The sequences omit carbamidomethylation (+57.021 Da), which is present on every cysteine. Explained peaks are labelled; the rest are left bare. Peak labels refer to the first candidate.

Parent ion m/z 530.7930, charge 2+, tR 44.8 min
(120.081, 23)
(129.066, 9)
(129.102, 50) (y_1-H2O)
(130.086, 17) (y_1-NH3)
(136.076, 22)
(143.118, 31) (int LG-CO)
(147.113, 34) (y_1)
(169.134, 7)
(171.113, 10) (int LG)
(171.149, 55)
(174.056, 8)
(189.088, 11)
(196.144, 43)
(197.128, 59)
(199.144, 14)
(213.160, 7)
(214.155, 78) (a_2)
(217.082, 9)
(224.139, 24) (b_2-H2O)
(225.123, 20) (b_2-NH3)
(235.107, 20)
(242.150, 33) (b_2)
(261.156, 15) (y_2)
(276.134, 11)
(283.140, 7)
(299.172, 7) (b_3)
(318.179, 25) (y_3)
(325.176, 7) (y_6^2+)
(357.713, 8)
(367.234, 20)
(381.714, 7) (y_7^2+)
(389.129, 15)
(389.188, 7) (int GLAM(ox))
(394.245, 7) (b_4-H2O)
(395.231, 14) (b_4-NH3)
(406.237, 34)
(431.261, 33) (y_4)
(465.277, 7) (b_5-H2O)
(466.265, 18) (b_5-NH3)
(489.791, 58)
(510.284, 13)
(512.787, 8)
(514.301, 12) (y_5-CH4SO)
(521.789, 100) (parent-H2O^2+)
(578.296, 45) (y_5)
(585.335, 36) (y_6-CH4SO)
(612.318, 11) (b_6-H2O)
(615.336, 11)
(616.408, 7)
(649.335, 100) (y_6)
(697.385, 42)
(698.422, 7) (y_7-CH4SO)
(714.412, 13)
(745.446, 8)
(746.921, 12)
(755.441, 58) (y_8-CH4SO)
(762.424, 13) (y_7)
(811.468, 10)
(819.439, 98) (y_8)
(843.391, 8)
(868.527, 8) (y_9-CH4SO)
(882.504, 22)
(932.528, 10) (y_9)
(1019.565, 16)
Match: QLGLAM(ox)LGNK [0.99]
Elemental formula: C45H81N13O14S
Monoisotopic mass: 1059.5747 Da
Error: -3.0 ppm
Backbone bonds with an ion: 9 of 9
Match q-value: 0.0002
Protein match: DNA, SC102 (AO090102000564, Q2UA33)
Neutral mass: 1059.571 Da

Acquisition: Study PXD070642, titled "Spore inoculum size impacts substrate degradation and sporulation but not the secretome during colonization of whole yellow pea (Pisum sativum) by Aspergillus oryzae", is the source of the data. The study's record names Lathyrus oleraceus and Aspergillus oryzae RIB40. Sample conditions: material: aqueous extract of colonized pea; time: 7 days; medium: whole yellow pea (solid-state fermentation). The digest was prepared with trypsin. The instrument was Orbitrap Exploris 480.